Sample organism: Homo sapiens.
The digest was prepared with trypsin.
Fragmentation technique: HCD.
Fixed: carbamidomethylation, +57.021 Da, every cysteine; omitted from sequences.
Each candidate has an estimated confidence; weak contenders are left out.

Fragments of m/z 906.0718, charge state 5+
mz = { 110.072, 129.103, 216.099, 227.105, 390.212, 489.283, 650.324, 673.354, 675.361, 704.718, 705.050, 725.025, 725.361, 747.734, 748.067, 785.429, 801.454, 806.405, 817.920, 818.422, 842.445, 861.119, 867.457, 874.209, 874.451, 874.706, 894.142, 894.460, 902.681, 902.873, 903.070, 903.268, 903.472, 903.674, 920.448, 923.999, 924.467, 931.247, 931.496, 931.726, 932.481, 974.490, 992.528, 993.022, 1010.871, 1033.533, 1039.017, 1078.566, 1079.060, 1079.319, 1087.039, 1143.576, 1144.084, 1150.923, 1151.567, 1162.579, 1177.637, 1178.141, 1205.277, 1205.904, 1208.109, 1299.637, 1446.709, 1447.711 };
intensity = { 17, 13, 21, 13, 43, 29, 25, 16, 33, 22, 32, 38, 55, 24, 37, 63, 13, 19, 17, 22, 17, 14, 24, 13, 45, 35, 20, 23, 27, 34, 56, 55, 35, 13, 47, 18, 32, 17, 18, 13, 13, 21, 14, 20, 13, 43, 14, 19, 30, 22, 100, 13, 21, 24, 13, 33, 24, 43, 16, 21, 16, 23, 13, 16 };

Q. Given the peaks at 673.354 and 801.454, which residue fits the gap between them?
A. The two peaks differ by 128.100; this matches lysine (K), residue mass 128.095.

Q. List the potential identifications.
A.
* SQDKTLKIYEGAYHVLHKELPEVTNSVFHEINMWVSQR (almost certain)

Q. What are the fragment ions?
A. y3 = 390.212; y4 = 489.283; y5 = 675.361; y6 = 806.405; y7 = 920.448; y8 = 1033.533; y9 = 1162.579; y10 = 1299.637; y10 2+ = 650.324; y11 = 1446.709; y18 2+ = 1087.039; y18 3+ = 725.025; y19 2+ = 1143.576; y20 2+ = 1208.109; b2 = 216.099; b6 = 673.354; b7 = 801.454; b14 2+ = 817.920; b15 2+ = 867.457; b16 2+ = 923.999; b17 2+ = 992.528; b18 3+ = 704.718; b19 3+ = 747.734; b20 2+ = 1177.637; b20 3+ = 785.429; int. PE = 227.105; H immonium = 110.072; b18 3+ isotope = 705.050; y18 3+ isotope = 725.361; b19 3+ isotope = 748.067; b14 2+ isotope = 818.422; b17 2+ isotope = 993.022; y19 2+ isotope = 1144.084; b20 2+ isotope = 1178.141; y11 isotope = 1447.711

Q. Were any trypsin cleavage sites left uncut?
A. No cut occurred after K4, K7 and K18, so the count is 3.

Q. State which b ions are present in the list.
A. b2, b6, b7, b14, b15, b16, b17, b18, b19 and b20.